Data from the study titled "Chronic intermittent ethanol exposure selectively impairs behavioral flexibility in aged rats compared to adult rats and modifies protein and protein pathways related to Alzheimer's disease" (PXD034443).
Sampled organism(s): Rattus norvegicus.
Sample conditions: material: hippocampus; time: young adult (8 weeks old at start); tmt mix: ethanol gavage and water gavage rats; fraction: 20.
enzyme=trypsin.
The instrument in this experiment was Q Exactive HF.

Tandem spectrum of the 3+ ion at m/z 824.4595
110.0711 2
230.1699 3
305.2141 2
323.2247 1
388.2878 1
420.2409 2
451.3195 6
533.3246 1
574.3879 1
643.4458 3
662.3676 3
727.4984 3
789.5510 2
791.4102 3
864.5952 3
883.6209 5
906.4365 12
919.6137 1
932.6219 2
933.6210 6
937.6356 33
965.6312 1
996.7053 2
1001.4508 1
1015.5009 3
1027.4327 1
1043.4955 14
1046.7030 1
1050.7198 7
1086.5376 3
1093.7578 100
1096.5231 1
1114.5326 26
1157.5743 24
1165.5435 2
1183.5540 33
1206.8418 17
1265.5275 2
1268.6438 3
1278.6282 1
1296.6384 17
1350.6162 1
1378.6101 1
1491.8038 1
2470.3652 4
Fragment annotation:
y4 1093.76
b7 1114.53
y5 1206.84
b6 1043.50
b5 906.44
y1 451.32
y2 883.62
a6 1015.50
b4 791.41
int PIK[TMTpro] 643.45
b3 662.37
a7 1086.54
imm. H 110.07
b1 420.24
whole tag 305.21
b8 1265.53
y3 996.71
b9 1378.61
b7-H2O 1096.52
a9 1350.62
b2 533.32
Peptide: [TMTpro]-DLEEDHAC[Trioxidation]IPIK[TMTpro]K[TMTpro] (prob. 0.90)
Chemical formula: C89[13C]21H182N20[15N]6O34S; Theoretical neutral mass: 2470.3559 Da; Error: +0.3 ppm; Explained intensity: 58%; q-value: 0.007; Neutral mass: 2470.357 Da; Residues the ladder does not order: none